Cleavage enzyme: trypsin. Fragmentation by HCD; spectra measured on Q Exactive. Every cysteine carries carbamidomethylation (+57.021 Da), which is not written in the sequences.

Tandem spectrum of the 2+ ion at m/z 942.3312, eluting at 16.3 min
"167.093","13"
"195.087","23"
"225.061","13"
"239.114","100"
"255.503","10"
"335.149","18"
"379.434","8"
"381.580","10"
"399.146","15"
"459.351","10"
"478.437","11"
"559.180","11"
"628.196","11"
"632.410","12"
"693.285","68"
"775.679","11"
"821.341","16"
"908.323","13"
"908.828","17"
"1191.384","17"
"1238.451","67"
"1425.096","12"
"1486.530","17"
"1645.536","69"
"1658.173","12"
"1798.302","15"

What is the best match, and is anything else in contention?
THCCSPCCQPTCCR
Chance of being right: 99%
Alternative assignments: none found

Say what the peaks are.
239.114 b2; 335.149 y2; 399.146 b3; 559.180 b4; 628.196 b5-H2O; 693.285 y5; 821.341 y6; 1191.384 b9; 1238.451 y9; 1645.536 y12

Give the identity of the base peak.
mz=239.114; ion=b2; description=the first 2 residues (TH), charge 1+

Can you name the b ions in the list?
b2, b3, b4 and b9.

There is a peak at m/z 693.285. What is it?
The ion y5 gives the peak at m/z 693.285; it corresponds to the last 5 residues (PTCCR), charge 1+.

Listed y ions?
y2, y5, y6, y9 and y12.